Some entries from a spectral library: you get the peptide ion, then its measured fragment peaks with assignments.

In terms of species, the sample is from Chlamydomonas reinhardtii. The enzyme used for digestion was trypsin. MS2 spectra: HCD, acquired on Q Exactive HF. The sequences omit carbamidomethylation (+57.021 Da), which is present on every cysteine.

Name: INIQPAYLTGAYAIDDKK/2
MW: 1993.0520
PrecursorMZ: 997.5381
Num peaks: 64
141.102 7 internal PA-CO
142.123 3
147.113 6 y1
169.097 11 internal PA
175.119 10
183.112 9
186.124 3
187.144 41 internal LT-CO
197.128 3 internal LT-H2O
198.087 3
200.139 14 a2
204.134 8
207.113 4 internal AY-CO
211.107 7 b2-NH3
215.139 7 internal LT
216.098 5
226.119 4 internal QP
228.134 100 b2
235.107 4 internal AY
242.149 9 internal IQ
244.130 3 internal DK
272.170 3
275.174 4
275.208 8 y2
292.129 3 internal GAY
296.196 6
323.135 3
332.160 15 internal PAY
332.194 6
341.219 13 b3
345.103 3
346.140 3
356.194 5 internal NIQ
358.246 3
363.167 5 internal GAYA
380.158 4
390.235 6 y3
398.164 3
415.194 3
433.241 7
445.244 5 internal PAYL
464.216 5
505.262 5 y4
549.304 3 b5-NH3
577.300 3
618.341 3 y5
649.316 6
674.351 3
689.384 7 y6
796.389 4
837.419 3
852.443 6 y7
908.457 3
980.509 5 y9
1021.546 4
1022.552 4
1081.544 8 y10
1194.637 3 y11
1252.634 4
1357.698 4 y12
1364.714 3
1365.724 4
1464.778 4
1525.795 14 y14
Chance of being right: 99%

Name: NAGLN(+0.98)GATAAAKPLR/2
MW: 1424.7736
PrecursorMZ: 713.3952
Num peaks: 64
113.071 8
116.071 4
129.102 22
130.086 4
141.066 9
143.118 8
145.061 5
147.113 8
158.092 29 a2
169.061 12 b2-NH3
169.133 3
175.119 23 y1
183.149 4
184.072 4
186.087 100 b2
198.087 4
199.072 3
200.139 3 internal AK
204.134 7
209.056 4
226.082 30 b3-NH3
229.118 7 internal LN(+0.98)
230.113 3 internal GAT
243.108 45 b3
244.092 9 internal N(+0.98)GA
260.196 14
279.146 7
297.156 7
307.138 8
308.124 4
311.170 4
315.167 5 internal ATAA
319.160 3
325.150 19
327.129 4
339.168 4 b4-NH3
367.236 4
368.187 4
368.229 8 y3-NH3
371.229 9
385.255 20 y3
398.169 4
424.181 4
436.183 10
437.166 6
454.193 17 b5-NH3
478.288 6 y10++
513.352 9 y4
535.791 4
558.257 4
584.386 13 y5
599.771 3
655.421 22 y6
695.369 12
726.454 15 y7
827.508 20 y8
828.501 4
889.962 4
898.549 11 y9
955.564 33 y10
1053.565 11 y11-NH3
1070.595 41 y11
1183.670 4 y12
1240.697 10 y13
Chance of being right: 99%

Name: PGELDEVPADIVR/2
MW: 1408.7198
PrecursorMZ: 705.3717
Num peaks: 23
97.379 77
110.072 36
112.087 20 imm R-NH3
120.081 43
124.020 19
129.103 20
136.076 31
148.915 14
155.081 50 b2
159.091 30
175.119 100 y1
184.316 17
185.093 14
187.144 18
222.182 17
226.119 15
244.165 21
284.124 42 b3
315.096 18
365.218 30
387.272 21 y3
397.212 31 b4
670.381 24 y6
Chance of being right: 99%

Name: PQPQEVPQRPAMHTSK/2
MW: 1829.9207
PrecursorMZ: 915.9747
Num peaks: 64
129.065 4
129.102 20 y1-H2O
130.087 7 y1-NH3
136.076 8
147.113 13 y1
155.081 5
158.093 4
159.091 10
169.134 4
171.113 5
173.092 5
175.119 22
181.096 4
183.149 5
198.124 31 a2
201.124 6
208.107 5 b2-H2O
212.104 13
226.119 100 b2
234.145 13 y2
239.115 5 internal HT
244.166 17
258.109 13 internal QE
272.172 8
327.169 6
335.193 10 y3
337.151 10 internal PQE-H2O
355.161 55 internal PQE
357.175 7 internal QEV
365.193 4
382.218 8 internal PQR
409.205 6
426.233 8
451.228 5 b4
454.233 17 internal PQEV
472.253 4 y4
530.271 4
580.267 7 b5
622.820 7
637.260 6
654.309 4
655.267 6
673.276 28
771.382 8 y7
801.405 5
803.412 8 y14++
803.912 9 y14++ 13C
898.456 7
899.437 6
1024.491 9
1123.562 5
1134.583 11 y10-H2O
1135.566 13 y10-NH3
1136.584 6
1152.599 44 y10
1251.672 8 y11
1252.656 11
1380.707 10 y12
1432.712 6
1477.712 9
1478.745 8 b13-H2O
1508.777 6 y13
1588.779 7 y14-NH3
1605.822 30 y14
Chance of being right: 99%

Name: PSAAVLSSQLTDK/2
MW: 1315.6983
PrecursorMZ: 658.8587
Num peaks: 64
97.374 6
97.381 7
101.071 10 imm Q
104.053 19
110.072 14
116.071 5
117.037 7
120.081 9
129.102 18 y1-H2O
130.086 9 y1-NH3
136.076 11
147.112 17 y1
155.081 5
157.097 24 a2
157.108 5
159.076 8
159.090 9
167.081 30 b2-H2O
175.118 17
183.149 8
185.092 25 b2
185.129 6
187.090 17
187.144 10
197.128 7
198.040 6
198.058 100
199.064 11
199.108 6
201.123 5
210.124 6
215.085 15
215.139 21
216.098 8
230.114 8 internal SAA
233.131 6
238.118 31 b3-H2O
242.149 7 internal AAV
256.129 27 b3
261.125 13
262.056 16
262.140 7 y2
267.133 8
279.083 96
299.171 13 a4
301.157 6
303.129 6 internal SSQ
311.170 5 internal SQL-H2O
327.128 7
327.166 23 b4
329.180 5 internal SQL
362.208 8
363.188 11 y3
374.157 6
392.167 20
414.239 5
416.211 6 internal LSSQ
429.217 6
475.204 5
476.274 5 y4
493.214 5
778.388 6 y7
891.477 10 y8
990.546 5 y9
Chance of being right: 99%